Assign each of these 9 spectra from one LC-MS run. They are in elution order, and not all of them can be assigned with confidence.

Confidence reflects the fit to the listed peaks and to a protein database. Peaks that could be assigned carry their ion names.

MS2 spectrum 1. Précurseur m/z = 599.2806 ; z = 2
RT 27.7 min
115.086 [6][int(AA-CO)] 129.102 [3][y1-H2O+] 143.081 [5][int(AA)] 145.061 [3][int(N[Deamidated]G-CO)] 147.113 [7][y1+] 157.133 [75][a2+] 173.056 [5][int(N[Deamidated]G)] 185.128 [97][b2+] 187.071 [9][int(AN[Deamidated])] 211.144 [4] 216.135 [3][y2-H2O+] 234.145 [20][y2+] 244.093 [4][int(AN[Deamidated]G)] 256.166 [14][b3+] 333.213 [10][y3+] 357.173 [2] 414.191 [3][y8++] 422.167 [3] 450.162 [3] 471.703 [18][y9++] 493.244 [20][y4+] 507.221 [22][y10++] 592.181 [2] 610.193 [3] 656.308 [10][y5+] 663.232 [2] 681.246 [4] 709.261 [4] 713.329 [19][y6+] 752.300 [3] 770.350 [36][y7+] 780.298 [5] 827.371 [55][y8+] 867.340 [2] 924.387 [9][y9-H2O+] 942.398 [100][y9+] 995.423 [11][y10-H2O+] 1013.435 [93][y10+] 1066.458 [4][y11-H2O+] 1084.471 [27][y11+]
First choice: LAAN[Deamidated]GGGYC[Carbamidomethyl]VSK - confident
Chemical formula: C50H80N14O18S

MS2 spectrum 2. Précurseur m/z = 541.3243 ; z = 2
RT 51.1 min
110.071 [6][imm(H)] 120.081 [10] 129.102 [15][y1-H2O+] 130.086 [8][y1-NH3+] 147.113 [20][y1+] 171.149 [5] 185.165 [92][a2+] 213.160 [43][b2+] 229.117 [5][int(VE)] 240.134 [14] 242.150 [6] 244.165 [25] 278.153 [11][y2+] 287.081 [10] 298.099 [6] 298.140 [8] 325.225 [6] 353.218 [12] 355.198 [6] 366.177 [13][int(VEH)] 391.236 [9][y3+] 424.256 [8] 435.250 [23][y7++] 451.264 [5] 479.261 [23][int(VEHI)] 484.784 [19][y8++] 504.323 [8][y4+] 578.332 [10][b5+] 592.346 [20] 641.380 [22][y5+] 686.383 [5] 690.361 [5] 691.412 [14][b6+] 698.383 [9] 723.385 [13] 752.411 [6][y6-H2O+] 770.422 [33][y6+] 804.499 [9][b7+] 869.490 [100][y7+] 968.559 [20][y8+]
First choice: IVVEHIIMK - confident
Chemical formula: C50H88N12O12S

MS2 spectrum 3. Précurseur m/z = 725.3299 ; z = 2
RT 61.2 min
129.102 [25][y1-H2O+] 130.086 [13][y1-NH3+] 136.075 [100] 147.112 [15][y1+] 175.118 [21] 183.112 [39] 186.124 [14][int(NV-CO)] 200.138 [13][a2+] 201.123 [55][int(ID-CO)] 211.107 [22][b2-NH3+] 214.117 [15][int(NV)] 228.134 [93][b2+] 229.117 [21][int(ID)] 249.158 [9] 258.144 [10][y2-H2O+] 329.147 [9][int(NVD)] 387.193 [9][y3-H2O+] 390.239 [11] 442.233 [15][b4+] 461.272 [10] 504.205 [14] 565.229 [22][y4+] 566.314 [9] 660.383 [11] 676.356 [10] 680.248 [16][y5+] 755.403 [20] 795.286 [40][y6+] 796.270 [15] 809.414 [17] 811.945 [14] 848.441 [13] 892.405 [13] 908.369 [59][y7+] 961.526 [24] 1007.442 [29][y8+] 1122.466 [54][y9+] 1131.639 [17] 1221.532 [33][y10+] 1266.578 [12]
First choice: LNVDVIDDC[Carbamidomethyl]EEK with an M+1 precursor - confident
Chemical formula: C59H97N15O25S

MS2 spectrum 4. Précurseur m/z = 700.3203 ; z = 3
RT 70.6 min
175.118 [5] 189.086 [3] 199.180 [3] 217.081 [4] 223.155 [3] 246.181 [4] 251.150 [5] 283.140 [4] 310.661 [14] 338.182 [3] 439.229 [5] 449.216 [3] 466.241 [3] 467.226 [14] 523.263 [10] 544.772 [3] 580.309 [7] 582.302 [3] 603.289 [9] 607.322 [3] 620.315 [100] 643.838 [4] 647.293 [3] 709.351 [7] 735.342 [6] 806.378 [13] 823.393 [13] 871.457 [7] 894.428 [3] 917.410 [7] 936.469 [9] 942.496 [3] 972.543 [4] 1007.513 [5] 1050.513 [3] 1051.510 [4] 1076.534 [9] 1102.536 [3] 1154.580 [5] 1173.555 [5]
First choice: no confident match

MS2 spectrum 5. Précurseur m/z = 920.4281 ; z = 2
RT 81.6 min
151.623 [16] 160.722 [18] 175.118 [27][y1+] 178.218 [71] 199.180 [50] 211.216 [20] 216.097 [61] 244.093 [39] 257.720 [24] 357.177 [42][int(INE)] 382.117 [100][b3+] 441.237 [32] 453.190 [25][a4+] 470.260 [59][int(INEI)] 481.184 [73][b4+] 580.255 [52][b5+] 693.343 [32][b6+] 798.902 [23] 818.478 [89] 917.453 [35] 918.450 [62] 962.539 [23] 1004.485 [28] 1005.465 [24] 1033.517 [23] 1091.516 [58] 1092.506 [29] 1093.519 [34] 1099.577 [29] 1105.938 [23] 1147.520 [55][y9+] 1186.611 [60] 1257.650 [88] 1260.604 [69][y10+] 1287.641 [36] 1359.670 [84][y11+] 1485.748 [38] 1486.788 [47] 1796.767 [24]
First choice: C[Pyro-carbamidomethyl]THVVINEITQEEER - possible

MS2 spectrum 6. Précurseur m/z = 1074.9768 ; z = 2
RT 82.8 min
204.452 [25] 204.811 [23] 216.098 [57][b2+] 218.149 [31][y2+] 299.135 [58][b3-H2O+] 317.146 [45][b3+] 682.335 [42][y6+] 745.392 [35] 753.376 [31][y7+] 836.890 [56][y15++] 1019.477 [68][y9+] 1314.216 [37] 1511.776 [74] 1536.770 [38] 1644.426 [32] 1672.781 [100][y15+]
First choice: TNTC[Carbamidomethyl]PADQEIEHAYSDVAK - probable
Chemical formula: C89H137N25O35S

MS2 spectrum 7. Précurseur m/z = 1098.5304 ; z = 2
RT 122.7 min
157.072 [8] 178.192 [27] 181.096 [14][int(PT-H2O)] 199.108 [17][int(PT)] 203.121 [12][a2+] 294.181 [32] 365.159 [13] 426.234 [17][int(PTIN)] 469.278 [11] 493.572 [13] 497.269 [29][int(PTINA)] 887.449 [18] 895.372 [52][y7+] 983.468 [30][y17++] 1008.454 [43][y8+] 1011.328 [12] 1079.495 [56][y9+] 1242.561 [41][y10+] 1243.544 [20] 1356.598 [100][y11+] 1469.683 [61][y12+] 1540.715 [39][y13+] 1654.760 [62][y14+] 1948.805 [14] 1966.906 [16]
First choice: MVPTINAINYALGNE[Methyl]M[Oxidation]VC[Carbamidomethyl]R - possible; or MVPTINAINYALGNEM[Oxidation]VC[Carbamidomethyl]R[Methyl] - unlikely

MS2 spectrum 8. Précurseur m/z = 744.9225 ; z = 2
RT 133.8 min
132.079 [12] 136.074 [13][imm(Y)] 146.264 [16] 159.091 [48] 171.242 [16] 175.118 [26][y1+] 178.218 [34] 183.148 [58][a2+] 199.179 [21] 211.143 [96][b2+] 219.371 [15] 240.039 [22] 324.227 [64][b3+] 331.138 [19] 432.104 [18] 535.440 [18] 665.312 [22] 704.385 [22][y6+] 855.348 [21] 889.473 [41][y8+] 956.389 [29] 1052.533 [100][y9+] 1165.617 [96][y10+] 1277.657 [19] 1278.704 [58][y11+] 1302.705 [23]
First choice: PLIIYNAIDSLTR - confident
Chemical formula: C68H113N17O20

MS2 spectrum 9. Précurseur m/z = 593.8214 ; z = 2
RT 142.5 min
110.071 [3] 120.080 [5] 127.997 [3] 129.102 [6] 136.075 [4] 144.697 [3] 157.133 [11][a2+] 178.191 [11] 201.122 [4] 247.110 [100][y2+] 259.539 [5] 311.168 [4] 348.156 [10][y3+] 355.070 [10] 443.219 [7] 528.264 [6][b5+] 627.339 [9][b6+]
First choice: ALDLDVVLTPM - probable
Chemical formula: C53H91N11O17S

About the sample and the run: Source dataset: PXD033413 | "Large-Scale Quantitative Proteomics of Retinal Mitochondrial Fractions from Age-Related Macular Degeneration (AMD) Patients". Sample from Homo sapiens. Conditions of this sample: material: retinal pigment epithelium, organelle-enriched fraction; clinical group: no AMD (Minnesota Grading System stage 1). Enzyme: trypsin. MS/MS acquired on Orbitrap Fusion Lumos.